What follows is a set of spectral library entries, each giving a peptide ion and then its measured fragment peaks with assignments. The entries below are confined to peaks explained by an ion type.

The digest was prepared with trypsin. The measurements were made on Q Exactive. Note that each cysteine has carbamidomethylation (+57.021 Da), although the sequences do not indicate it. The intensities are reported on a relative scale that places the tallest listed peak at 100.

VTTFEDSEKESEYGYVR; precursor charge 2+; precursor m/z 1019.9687
175.119   33 [y1];
284.159   27 [b3-18];
869.380   37 [y14(2+)];
873.411   29 [y7];
919.904   39 [y15(2+)];
1002.458   100 [y8];
1130.536   49 [y9];
1346.617   46 [y11];
1461.666   40 [y12];
1590.689   35 [y13]
Reliability: secure, 99%